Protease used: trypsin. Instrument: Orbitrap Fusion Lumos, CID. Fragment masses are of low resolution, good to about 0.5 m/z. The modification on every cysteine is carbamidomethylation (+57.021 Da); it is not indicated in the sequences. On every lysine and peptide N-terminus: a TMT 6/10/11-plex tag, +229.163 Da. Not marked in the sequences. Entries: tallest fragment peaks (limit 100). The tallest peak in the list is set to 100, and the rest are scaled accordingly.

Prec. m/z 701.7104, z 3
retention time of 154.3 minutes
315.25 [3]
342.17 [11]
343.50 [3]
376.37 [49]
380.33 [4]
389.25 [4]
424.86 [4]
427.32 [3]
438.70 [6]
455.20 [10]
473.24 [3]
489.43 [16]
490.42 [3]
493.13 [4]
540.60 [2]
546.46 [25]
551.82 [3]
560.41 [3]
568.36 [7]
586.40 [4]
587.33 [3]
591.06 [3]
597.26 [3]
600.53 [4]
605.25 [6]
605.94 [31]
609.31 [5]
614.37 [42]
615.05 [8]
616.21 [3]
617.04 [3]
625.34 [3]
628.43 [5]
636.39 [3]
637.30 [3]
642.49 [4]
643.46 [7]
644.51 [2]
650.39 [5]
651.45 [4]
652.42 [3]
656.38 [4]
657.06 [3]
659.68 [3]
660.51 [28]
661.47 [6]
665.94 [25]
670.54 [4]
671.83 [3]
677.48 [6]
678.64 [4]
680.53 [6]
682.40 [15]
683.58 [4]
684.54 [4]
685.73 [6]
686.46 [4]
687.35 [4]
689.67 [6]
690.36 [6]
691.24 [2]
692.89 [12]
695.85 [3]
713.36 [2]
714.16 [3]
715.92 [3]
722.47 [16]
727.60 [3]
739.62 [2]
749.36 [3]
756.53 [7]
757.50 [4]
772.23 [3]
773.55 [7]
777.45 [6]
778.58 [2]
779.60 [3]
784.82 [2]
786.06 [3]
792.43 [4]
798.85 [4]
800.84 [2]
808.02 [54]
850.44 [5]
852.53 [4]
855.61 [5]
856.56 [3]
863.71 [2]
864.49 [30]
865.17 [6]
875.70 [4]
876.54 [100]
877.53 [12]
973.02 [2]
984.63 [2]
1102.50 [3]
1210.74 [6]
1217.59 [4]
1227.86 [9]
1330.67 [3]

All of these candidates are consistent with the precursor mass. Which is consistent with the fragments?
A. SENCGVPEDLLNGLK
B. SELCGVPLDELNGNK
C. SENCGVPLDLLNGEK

Answer A: SENCGVPEDLLNGLK. b and y ions that find a matching peak: 16 for A, 6 for B and 9 for C.

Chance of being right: 99%
Interpreted peaks:
y1	376.37
y2	489.43
y2 isotope	490.42
y3	546.46
b3	560.41
y9++	614.37
y4-H2O	642.49
y4	660.51
y4 isotope	661.47
b10++	665.94
y11++	692.89
b11++	722.47
y5	773.55
b5	777.45
b5 isotope	778.58
b13++	808.02
b14++	864.49
b6	876.54
b6 isotope	877.53
b8	1102.50
b9	1217.59
y9	1227.86
b10	1330.67